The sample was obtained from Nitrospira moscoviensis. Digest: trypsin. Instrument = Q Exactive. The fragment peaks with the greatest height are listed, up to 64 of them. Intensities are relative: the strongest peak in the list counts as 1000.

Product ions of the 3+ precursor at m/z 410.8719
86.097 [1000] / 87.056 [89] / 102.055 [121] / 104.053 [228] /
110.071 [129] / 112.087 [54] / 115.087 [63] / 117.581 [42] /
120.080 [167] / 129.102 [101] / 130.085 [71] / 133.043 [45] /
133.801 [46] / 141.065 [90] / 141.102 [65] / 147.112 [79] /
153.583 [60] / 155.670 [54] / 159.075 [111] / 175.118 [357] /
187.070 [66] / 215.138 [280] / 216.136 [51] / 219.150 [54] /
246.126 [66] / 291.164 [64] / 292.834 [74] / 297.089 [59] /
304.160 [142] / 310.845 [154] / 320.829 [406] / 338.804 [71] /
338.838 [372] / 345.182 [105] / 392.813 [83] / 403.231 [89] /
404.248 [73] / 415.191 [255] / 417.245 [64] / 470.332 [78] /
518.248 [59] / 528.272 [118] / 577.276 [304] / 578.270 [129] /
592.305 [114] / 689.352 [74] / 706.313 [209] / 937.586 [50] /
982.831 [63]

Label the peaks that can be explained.
ion	m/z
Imm-L/I	86.097
y(1)	175.118
b(3)	415.191
y(2)	304.160
Imm-E	102.055
b(4)	528.272
Imm-N	87.056
y(3)	403.231
y(4)	518.248
Imm-R-NH3	112.087

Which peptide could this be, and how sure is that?
REELANDVER
Match probability: 99%

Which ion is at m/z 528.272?
For m/z 528.272, the assignment is b(4): the first 4 residues (REEL), charge 1+.

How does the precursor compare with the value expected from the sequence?
Computed m/z 410.8740, giving -5.0 ppm error.

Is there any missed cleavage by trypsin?
The count is 1, after R1.